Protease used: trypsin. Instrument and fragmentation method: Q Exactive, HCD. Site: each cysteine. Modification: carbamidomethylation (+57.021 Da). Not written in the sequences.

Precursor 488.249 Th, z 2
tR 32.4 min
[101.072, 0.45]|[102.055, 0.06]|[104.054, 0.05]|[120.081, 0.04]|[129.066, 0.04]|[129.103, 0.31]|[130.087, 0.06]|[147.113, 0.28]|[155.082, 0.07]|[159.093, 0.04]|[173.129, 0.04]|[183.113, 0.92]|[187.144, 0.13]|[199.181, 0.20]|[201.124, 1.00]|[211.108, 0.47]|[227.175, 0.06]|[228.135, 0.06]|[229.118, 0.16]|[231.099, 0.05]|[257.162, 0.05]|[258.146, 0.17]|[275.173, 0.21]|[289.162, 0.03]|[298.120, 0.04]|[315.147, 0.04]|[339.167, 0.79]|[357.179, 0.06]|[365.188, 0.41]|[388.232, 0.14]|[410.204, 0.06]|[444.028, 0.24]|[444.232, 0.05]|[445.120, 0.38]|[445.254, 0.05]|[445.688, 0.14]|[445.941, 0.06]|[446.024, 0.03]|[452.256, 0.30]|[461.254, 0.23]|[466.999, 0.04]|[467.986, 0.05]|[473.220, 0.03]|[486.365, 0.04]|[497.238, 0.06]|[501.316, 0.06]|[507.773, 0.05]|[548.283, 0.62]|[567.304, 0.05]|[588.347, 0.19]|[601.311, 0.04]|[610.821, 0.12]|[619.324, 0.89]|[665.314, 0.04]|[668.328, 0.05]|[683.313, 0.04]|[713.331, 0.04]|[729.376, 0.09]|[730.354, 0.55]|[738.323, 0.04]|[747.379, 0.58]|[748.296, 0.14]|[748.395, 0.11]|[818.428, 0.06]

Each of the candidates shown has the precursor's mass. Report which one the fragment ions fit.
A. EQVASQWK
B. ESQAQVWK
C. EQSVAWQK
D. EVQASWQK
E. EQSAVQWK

Candidate D, EVQASWQK.

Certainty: confident
What each peak is: 147.113 [y1], 275.173 [y2], 461.254 [y3], 548.283 [y4], 619.324 [y5], 747.379 [y6], 229.118 [b2], 357.179 [b3], 129.103 [y1-H2O], 130.087 [y1-NH3], 257.162 [y2-H2O], 258.146 [y2-NH3], 444.232 [y3-NH3], 601.311 [y5-H2O], 729.376 [y6-H2O], 730.354 [y6-NH3], 365.188 [y6-H2O^2+], 211.108 [b2-H2O], 339.167 [b3-H2O], 410.204 [b4-H2O], 497.238 [b5-H2O], 683.313 [b6-H2O], 102.055 [a1], 201.124 [a2], 228.135 [int(VQ)], 315.147 [int(WQ)], 101.072 [immonium Q], 159.093 [immonium W]